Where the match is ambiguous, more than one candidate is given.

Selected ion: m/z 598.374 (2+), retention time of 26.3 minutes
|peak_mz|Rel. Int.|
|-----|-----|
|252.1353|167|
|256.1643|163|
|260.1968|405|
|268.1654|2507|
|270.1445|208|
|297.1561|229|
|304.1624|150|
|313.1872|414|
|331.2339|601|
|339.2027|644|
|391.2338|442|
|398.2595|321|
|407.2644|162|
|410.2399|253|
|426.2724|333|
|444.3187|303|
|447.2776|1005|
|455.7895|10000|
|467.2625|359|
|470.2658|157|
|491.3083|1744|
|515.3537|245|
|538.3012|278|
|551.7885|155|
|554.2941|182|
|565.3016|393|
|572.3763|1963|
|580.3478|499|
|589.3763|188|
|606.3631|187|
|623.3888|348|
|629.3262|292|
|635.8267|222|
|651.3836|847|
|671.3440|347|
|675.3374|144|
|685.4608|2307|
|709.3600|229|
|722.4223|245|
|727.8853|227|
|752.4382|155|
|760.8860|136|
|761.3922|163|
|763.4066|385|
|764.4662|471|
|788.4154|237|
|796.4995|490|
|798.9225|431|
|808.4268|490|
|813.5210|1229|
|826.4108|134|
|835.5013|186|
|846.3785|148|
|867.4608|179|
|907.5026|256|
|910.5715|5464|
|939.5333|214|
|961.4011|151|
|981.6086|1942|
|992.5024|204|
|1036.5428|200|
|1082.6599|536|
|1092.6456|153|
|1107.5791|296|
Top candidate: LTAPQLGAIAIK
Match confidence: 99%
Elemental formula: C55H98N14O15
Calculated monoisotopic mass: 1194.7336 Da
Explained intensity: 76%
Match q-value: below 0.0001
Annotated peaks:
* 455.7895 = y9++
* 910.5715 = y9+
* 268.1654 = b3-H2O+
* 685.4608 = y7+
* 572.3763 = y6+
* 981.6086 = y10+
* 491.3083 = y10++
* 813.5210 = y8+
* 447.2776 = y9-NH3++
* 339.2027 = int PQL
* 331.2339 = y3+
* 1082.6599 = y11+
* 580.3478 = int PQLGAI
* 796.4995 = y8-NH3+
* 313.1872 = int GAIA
* 260.1968 = y2+
* 467.2625 = int PQLGA
* 444.3187 = y4+
* 410.2399 = int APQL
* 515.3537 = y5+
* 297.1561 = int APQ
* 606.3631 = b6-H2O+
* 256.1643 = int AIA
* 407.2644 = y8++
Likely co-fragmented peptide: TPAALAYAEVVDRYQK [z=3] - b3+ 270.1445, y5+ 709.3600, y6+ 808.4268, y7+ 907.5026, y8+ 1036.5428, y9+ 1107.5791

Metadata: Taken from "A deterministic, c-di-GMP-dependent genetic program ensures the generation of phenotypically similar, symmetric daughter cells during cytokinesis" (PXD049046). Species of origin: Myxococcus xanthus. The sample: material: cells; treatment: biotin 100 µM and cephalexin 35 µg/ml; time: 4 h; medium: 1% CTT liquid medium; extract: streptavidin enrichment of biotinylated proteins, on-bead tryptic digest. Proteins were subjected to digestion with trypsin. Acquisition details: instrument Orbitrap Exploris 480, fragmentation HCD.